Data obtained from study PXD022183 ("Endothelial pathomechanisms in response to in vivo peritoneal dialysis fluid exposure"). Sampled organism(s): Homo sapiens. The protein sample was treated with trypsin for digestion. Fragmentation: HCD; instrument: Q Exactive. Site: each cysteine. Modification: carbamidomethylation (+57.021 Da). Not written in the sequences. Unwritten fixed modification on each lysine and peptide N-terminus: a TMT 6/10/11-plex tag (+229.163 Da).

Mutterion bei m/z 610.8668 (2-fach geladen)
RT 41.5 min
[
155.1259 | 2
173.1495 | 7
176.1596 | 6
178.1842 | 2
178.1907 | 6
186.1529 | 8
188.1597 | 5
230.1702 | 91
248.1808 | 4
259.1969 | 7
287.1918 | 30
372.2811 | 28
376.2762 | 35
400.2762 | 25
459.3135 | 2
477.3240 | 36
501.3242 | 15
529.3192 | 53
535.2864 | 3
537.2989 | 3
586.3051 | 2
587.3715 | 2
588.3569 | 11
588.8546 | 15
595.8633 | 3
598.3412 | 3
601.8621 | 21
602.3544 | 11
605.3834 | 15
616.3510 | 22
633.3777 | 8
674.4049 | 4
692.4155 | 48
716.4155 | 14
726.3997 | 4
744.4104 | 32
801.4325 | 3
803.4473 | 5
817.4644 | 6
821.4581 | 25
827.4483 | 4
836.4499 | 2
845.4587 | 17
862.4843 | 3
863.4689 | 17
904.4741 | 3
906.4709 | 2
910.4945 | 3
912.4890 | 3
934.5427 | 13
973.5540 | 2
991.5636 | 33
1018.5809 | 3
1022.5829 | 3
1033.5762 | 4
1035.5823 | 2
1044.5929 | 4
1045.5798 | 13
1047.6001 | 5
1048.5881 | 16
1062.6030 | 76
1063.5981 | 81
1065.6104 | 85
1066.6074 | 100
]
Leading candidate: GLESQTK
Confidence: almost certain
Chemical formula: C47[13C]8H95N11[15N]2O17
Precursor error: +1.0 ppm
Matched intensity: 52%
Bond coverage: 6 of 6
Measured neutral mass: 1219.719 Da
Explained peaks: 230.1702 (tag ion); 529.3192 (b3); 692.4155 (y4); 477.3240 (y2); 376.2762 (y1); 744.4104 (b5); 287.1918 (b1); 372.2811 (a2); 400.2762 (b2); 821.4581 (y5); 616.3510 (b4); 601.8621 (p-H2O²⁺); 845.4587 (b6); 501.3242 (a3); 605.3834 (y3); 716.4155 (a5); 934.5427 (y6); 602.3544 (p-NH3²⁺); 588.3569 (y3-NH3); 259.1969 (a1); 817.4644 (a6); 803.4473 (y5-H2O); 726.3997 (b5-H2O); 674.4049 (y4-H2O); 827.4483 (b6-H2O); 598.3412 (b4-H2O); 459.3135 (y2-H2O); 587.3715 (y3-H2O)